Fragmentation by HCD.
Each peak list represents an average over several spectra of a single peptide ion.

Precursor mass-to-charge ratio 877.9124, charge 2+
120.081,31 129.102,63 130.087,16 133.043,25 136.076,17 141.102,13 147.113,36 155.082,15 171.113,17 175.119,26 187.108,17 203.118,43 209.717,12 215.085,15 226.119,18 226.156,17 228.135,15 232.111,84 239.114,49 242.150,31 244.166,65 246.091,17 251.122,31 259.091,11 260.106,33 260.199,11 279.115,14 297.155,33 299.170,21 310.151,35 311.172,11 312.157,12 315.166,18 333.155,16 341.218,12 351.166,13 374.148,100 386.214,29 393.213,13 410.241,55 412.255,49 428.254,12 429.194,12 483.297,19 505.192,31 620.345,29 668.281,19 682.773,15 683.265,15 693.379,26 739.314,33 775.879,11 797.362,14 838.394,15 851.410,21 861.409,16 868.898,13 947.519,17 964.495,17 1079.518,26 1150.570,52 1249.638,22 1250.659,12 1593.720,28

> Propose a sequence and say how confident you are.
1. C[+57.0215]VNMVAD[+45.9877]LWHAPAPK (confidence 99%)

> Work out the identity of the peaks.
129.102 = y1-H2O; 130.087 = y1-NH3; 133.043 = a1; 147.113 = y1; 226.156 = y2-H2O; 232.111 = a2; 244.166 = y2; 260.106 = b2; 374.148 = b3; 412.255 = y4; 483.297 = y5; 505.192 = b4; 620.345 = y6; 868.898 = prec-H2O++

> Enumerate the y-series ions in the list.
y1, y2, y4, y5 and y6.

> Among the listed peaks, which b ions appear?
b2, b3 and b4.

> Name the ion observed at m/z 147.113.
m/z 147.113 represents y1, namely the last residue (K), charge 1+.